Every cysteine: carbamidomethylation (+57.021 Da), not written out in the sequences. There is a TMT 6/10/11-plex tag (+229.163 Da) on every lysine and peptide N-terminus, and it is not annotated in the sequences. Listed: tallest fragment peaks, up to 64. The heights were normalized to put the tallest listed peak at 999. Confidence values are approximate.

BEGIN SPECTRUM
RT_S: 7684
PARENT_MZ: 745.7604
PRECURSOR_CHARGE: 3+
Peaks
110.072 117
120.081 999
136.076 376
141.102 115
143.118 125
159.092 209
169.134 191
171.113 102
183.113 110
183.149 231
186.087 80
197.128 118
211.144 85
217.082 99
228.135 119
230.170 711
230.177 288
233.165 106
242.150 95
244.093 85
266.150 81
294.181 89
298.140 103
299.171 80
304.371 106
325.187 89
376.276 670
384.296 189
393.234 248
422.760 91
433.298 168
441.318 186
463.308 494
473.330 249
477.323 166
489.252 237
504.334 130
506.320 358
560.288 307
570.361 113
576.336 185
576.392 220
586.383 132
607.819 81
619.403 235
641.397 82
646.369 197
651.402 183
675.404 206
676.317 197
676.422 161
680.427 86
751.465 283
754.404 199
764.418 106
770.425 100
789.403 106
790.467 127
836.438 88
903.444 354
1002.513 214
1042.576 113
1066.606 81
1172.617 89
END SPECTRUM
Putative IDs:
#1 EEMGIGGVLGLLWFQK (confidence 99%)
Chemical formula: C99[13C]8H169N21[15N]2O26S | Calculated monoisotopic mass: 2234.2539 Da | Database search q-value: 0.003 | Source protein: ATP-citrate synthase (ACLY, P53396) | Protein positions: 865-880 | Taxon: Homo sapiens | Observed mass: 2234.259 Da
Assignments: 120.081 immonium F, 159.092 immonium W, 228.135 int. GIG, 230.170 intact tag, 376.276 y1, 504.334 y2, 651.402 y3, 676.317 b4, 789.403 b5, 903.444 b7, 1002.513 b8, 1172.617 b10

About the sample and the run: The sample was sourced from Homo sapiens. Conditions of this sample: run type: fraction series; material: cells; fraction: 7. The protease here was trypsin. The fragmentation method was HCD, and the measurements were made on Q Exactive HF.